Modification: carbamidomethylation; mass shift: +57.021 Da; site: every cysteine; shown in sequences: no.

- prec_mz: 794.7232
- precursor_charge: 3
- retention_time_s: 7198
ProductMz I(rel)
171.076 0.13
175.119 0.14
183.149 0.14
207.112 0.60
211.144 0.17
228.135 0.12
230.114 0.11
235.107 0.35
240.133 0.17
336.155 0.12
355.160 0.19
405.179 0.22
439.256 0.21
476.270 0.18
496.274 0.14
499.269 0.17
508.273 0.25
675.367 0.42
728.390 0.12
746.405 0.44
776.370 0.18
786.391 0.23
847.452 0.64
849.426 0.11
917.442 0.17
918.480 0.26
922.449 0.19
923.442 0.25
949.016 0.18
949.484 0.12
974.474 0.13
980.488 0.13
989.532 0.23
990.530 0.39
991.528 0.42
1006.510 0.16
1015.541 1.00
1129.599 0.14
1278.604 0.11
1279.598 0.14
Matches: {"AYTSPLIDMFNNPATAAQSLEK": "strong"}
Theoretical neutral mass: 2381.1573 Da
Peaks accounted for: 476.270: y4, 675.367: y6, 847.452: y8, 918.480: y9, 1015.541: y10, 508.273: y10++, 980.488: y18++, 235.107: b2, 336.155: b3, 746.405: b7, 499.269: y10-H2O++, 923.442: y17-NH3++, 405.179: b4-H2O, 728.390: b7-H2O, 974.474: b9-H2O, 207.112: a2, 183.149: internal PL-CO, 211.144: internal PL, 439.256: internal PLID

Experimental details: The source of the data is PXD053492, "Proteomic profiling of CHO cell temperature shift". Species: Cricetulus griseus. Sample details: strain: CHO-K1 (monoclonal antibody producing); material: cells; medium: SFM-II; treatment: temperature shift to 31 °C. Digestion enzyme: trypsin. For these measurements the instrument was Orbitrap Eclipse and fragmentation was done by HCD.